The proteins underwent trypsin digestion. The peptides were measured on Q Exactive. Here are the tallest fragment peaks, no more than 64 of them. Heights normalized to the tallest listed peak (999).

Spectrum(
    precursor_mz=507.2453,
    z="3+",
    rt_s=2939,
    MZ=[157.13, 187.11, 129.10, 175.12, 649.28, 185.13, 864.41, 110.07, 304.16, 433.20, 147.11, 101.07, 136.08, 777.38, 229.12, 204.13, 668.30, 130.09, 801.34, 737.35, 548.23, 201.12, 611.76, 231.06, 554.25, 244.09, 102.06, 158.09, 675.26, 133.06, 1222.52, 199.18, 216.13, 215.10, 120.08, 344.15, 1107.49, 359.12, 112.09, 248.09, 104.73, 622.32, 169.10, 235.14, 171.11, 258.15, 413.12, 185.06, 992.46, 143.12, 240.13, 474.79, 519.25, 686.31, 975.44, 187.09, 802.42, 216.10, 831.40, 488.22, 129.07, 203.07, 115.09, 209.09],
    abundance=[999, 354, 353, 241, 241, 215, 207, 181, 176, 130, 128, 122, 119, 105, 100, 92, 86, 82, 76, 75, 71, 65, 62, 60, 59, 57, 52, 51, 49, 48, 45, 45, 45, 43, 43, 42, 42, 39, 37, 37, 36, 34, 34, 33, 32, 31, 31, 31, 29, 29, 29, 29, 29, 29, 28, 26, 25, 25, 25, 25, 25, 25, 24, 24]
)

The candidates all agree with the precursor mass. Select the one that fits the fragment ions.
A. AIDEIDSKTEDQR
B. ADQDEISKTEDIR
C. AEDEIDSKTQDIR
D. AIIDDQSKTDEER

Selected: D, AIIDDQSKTDEER. Number of matched b and y ions: 3 for A, 1 for B, 1 for C and 14 for D.

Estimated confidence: 99%
What each peak is:
| m/z | ion |
|---|---|
| 101.07 | Q immonium |
| 102.06 | E immonium |
| 112.09 | R-NH3 immonium |
| 157.13 | a(2) |
| 158.09 | y(1)-NH3 |
| 175.12 | y(1) |
| 185.13 | b(2) |
| 201.12 | internal ID-CO |
| 203.07 | internal DD-CO |
| 216.10 | internal QS |
| 216.13 | internal SK |
| 229.12 | internal ID |
| 231.06 | internal DD |
| 244.09 | internal DQ |
| 304.16 | y(2) |
| 344.15 | internal IDD |
| 359.12 | internal DDQ |
| 433.20 | y(3) |
| 488.22 | y(8)-NH3²⁺ |
| 548.23 | y(4) |
| 554.25 | y(9)²⁺ |
| 611.76 | y(10)²⁺ |
| 649.28 | y(5) |
| 668.30 | y(11)²⁺ |
| 777.38 | y(6) |
| 864.41 | y(7) |
| 975.44 | y(8)-NH3 |
| 992.46 | y(8) |
| 1107.49 | y(9) |
| 1222.52 | y(10) |